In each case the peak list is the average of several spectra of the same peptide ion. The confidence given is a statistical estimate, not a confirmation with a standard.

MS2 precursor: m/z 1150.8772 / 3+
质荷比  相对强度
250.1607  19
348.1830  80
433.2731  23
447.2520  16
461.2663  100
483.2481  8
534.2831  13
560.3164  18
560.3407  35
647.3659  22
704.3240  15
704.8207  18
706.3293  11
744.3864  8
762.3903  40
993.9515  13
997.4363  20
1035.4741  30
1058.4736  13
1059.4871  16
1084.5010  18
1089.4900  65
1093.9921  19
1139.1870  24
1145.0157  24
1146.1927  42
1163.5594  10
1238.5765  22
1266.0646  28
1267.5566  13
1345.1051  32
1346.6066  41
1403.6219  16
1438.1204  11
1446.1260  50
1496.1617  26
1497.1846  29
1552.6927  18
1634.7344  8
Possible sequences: {"AIYIVSDGTGWTAEHSVNAALGQFEHC[Carbamidomethyl]FVDR": "fairly confident, 90%"}
Modified residues: carbamidomethylation on C27 | Calculated monoisotopic mass: 3449.6099 Da | Intensity explained: 56% | Backbone bonds with an ion: 12 of 30
Annotated peaks: b3 (348.18); a4 (433.27); b4 (461.27); b5 (560.34); b6 (647.37); y11++ (704.32); y11++ M+1 (704.82); b7-H2O (744.39); b7 (762.39); y17++ (993.95); y18++ (1058.47); y29+++ (1089.49); y19++ (1093.99); b11 (1163.56); y22++ (1266.06); y24++ (1345.11); y26++ (1446.13)

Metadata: Species of origin: Zea mays. Fragmentation was carried out by CID.